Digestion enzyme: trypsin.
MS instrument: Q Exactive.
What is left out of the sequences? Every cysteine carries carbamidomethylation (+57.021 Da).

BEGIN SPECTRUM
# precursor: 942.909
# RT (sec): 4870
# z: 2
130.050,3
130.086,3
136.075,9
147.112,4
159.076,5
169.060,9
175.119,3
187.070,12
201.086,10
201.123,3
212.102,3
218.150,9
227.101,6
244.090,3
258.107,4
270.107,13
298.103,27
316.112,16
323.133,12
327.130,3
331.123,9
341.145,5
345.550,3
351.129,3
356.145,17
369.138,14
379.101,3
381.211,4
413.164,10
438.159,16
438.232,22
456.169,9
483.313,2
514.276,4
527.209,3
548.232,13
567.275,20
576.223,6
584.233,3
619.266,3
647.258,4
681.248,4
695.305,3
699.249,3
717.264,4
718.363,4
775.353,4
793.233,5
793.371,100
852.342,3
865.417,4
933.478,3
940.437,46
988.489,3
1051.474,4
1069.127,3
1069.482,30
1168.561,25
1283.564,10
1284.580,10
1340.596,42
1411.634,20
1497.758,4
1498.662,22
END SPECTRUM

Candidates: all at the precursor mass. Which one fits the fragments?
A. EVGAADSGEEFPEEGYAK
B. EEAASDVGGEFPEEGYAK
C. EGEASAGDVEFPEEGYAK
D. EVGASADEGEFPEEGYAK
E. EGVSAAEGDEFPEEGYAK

The peptide is EGEASAGDVEFPEEGYAK (C). Ion types: b and y; matched: 8 for A, 8 for B, 15 for C, 8 for D and 9 for E.

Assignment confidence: confident, 99%
Identified fragments:
m/z 130.086: y1-17
m/z 136.075: Imm-Y
m/z 147.112: y1
m/z 159.076: a2
m/z 169.060: b2-18
m/z 187.070: b2
m/z 201.086: internal EA
m/z 201.123: y2-17
m/z 218.150: y2
m/z 227.101: internal PE
m/z 244.090: internal AGD
m/z 258.107: internal GEA
m/z 298.103: b3-18
m/z 316.112: b3
m/z 331.123: internal SAGD
m/z 356.145: internal PEE
m/z 369.138: b4-18
m/z 381.211: y3
m/z 413.164: internal PEEG
m/z 438.232: y4
m/z 456.169: b5-18
m/z 527.209: b6-18
m/z 567.275: y5
m/z 584.233: b7-18
m/z 699.249: b8-18
m/z 717.264: b8
m/z 775.353: y7-18
m/z 793.371: y7
m/z 940.437: y8
m/z 1051.474: y9-18
m/z 1069.482: y9
m/z 1283.564: y11
m/z 1340.596: y12
m/z 1411.634: y13
m/z 1498.662: y14